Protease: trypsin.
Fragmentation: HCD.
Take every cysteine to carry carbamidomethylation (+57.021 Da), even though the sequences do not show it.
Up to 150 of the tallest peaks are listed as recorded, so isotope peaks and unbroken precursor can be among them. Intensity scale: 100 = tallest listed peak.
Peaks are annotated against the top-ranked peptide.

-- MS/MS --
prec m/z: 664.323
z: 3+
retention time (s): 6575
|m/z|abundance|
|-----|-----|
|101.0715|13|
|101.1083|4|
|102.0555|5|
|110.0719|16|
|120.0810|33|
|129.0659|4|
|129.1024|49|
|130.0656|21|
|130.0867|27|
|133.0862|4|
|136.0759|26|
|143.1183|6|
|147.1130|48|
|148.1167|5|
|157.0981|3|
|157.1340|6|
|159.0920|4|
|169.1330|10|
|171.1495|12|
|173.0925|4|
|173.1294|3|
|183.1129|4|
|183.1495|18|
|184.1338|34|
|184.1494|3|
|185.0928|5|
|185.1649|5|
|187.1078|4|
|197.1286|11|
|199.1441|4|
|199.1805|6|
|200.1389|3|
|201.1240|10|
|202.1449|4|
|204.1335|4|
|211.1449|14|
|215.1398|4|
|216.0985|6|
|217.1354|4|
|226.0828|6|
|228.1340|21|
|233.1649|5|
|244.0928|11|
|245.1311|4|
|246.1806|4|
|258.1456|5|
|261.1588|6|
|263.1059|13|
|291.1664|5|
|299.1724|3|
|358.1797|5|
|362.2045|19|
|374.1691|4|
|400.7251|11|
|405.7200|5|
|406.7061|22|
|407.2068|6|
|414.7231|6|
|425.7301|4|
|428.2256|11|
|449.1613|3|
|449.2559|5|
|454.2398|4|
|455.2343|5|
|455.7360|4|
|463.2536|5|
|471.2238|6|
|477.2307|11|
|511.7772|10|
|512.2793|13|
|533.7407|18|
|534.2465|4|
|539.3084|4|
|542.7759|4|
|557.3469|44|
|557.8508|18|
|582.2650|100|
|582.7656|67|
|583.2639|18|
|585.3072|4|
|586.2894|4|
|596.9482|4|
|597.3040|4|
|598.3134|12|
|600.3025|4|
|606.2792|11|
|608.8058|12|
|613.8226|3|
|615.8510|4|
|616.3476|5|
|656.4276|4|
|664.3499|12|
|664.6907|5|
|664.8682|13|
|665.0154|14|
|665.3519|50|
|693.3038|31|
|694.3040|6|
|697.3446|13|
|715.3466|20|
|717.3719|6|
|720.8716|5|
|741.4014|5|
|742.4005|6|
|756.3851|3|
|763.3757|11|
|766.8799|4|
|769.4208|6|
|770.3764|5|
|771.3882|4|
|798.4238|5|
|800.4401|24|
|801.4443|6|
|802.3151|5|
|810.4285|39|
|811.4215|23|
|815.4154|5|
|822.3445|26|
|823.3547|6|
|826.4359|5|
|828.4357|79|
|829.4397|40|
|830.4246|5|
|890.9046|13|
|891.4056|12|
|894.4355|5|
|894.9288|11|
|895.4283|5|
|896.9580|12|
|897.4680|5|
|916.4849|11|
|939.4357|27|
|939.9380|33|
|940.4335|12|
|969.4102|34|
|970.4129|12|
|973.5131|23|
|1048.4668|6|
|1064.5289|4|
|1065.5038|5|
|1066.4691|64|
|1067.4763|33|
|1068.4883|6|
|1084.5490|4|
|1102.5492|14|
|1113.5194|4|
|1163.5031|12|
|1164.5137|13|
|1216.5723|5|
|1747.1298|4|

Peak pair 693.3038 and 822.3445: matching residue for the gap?
Measured gap 129.0407 versus residue mass 129.0426: a match to glutamate (E).

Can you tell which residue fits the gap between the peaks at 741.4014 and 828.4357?
Between the peaks lies a gap of 87.0343, matching serine (S), for which the residue mass is 87.0320.

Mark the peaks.
* 147.1130 = y1 +K
* 362.2045 = y3 +SQ
* 477.2307 = y4 +D
* 606.2792 = y5 +E
* 693.3038 = y6 +S
* 822.3445 = y7 +E
* 969.4102 = y8 +F
* 1066.4691 = y9 +P
* 533.7407 = y9++
* 1163.5031 = y10 +P
* 582.2650 = y10++
* 890.9046 = y15++
* 939.4357 = y16++ +P
* 211.1449 = b2 +LP
* 741.4014 = b6
* 828.4357 = b7 +S
* 414.7231 = b7++
* 463.2536 = b8++ +P
* 511.7772 = b9++ +P
* 585.3072 = b10++ +F
* 129.1024 = y1-H2O
* 130.0867 = y1-NH3
* 258.1456 = y2-NH3
* 173.0925 = y3-NH3++
* 1048.4668 = y9-H2O
* 810.4285 = b7-H2O
* 811.4215 = b7-NH3
* 405.7200 = b7-H2O++
* 454.2398 = b8-H2O++
* 183.1495 = a2
* 800.4401 = a7
* 157.0981 = internal PS-CO
* 185.0928 = internal PS
* 216.0985 = internal SQ
* 374.1691 = internal PFE
* 471.2238 = internal PPFE
* 101.0715 = imm(Q)
* 101.1083 = imm(K)
* 102.0555 = imm(E)
* 120.0810 = imm(F)
* 159.0920 = imm(W)
* 148.1167 = y1 isotope
* 534.2465 = y9++ isotope
* 582.7656 = y10++ isotope
* 583.2639 = y10++ 2nd isotope
* 694.3040 = y6 isotope
* 801.4443 = a7 isotope
* 823.3547 = y7 isotope
* 829.4397 = b7 isotope
* 891.4056 = y15++ isotope
* 939.9380 = y16++ isotope
* 940.4335 = y16++ 2nd isotope
* 970.4129 = y8 isotope
* 1067.4763 = y9 isotope
* 1068.4883 = y9 2nd isotope
* 1164.5137 = y10 isotope

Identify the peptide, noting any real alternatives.
1. LPSRTWSPPFESEDSQK, probability 99%

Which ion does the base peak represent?
The signal at m/z 582.2650 is annotated y10++: the last 10 residues (PPFESEDSQK), charge 2+.

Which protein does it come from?
Insulin receptor (INSR, P06213), residues 680 to 696.